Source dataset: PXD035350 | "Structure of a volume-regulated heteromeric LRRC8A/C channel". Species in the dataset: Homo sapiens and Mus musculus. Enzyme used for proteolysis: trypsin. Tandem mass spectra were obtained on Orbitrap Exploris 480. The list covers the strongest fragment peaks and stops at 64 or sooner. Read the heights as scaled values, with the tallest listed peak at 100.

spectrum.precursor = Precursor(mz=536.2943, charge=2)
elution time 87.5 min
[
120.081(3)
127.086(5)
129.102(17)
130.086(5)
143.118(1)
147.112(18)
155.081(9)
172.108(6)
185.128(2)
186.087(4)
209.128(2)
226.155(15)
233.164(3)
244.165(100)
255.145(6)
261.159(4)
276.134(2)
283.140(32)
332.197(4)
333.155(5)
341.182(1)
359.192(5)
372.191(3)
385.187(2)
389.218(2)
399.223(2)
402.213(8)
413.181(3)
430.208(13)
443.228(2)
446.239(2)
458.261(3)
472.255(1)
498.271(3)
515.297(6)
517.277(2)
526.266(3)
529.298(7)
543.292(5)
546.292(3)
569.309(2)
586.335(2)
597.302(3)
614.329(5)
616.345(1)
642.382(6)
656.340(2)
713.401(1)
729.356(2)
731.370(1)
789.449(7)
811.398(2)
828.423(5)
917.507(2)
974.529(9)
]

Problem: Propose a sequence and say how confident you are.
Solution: PGQFLAVDPK, very high, 99%

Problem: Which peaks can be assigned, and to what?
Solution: 120.081 = imm. F; 127.086 = a2; 129.102 = y1-H2O; 130.086 = y1-NH3; 147.112 = y1; 155.081 = b2; 185.128 = internal-LA; 186.087 = internal-GQ; 226.155 = y2-H2O; 233.164 = internal-FL-CO; 244.165 = y2; 255.145 = a3; 261.159 = internal-FL; 276.134 = internal-QF; 283.140 = b3; 332.197 = internal-FLA; 333.155 = internal-GQF; 341.182 = y3-H2O; 359.192 = y3; 389.218 = internal-QFL; 399.223 = internal-LAVD; 402.213 = a4; 413.181 = b4-NH3; 430.208 = b4; 446.239 = internal-GQFL; 458.261 = y4; 515.297 = a5; 526.266 = b5-NH3; 529.298 = y5; 543.292 = b5; 586.335 = a6; 597.302 = b6-NH3; 614.329 = b6; 642.382 = y6; 713.401 = b7; 789.449 = y7; 811.398 = b8-NH3; 828.423 = b8; 917.507 = y8; 974.529 = y9

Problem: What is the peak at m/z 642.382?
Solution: m/z 642.382 = y6; the last 6 residues (LAVDPK), charge 1+.